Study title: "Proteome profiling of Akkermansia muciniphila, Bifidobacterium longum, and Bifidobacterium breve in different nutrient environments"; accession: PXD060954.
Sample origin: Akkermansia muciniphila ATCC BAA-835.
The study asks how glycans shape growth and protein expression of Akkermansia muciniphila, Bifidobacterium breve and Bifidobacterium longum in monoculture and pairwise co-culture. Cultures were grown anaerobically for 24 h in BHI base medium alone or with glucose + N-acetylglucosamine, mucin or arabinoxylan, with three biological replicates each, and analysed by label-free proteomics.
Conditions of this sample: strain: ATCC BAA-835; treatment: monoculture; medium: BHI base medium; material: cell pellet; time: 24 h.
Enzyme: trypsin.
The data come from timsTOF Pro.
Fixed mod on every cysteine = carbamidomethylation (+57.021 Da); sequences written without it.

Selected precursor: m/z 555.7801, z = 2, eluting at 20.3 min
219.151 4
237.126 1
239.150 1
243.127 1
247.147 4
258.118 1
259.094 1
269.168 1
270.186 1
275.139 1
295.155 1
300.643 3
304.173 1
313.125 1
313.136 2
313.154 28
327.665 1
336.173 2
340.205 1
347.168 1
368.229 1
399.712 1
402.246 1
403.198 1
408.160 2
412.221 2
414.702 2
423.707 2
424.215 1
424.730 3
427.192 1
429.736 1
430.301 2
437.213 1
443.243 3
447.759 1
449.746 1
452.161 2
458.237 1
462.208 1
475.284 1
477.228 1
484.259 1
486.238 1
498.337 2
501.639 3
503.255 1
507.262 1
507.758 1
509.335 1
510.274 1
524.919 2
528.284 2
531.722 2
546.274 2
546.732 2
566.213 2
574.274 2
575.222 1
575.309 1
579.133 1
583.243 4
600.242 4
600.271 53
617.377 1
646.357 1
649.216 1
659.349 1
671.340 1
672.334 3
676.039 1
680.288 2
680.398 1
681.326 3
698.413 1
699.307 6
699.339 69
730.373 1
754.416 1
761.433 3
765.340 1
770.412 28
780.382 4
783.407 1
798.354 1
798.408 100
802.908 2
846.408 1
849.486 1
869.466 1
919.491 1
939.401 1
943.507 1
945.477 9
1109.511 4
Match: VRDNDVVFF, 95%
Mods: none; Precursor mass error: -4.4 ppm; Bond coverage: 5 of 8; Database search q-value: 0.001; Neutral mass: 1109.546 Da; Stretches of unproven order: V1-N4
Fragment annotation: b2-NH3 239.150; b4++ 243.127; b5++ 300.643; y2 313.154; b7++ 399.712; y3 412.221; b5-NH3 583.243; b5 600.271; b6-H2O 681.326; b6 699.339; a7 770.412; b7 798.408; b8 945.477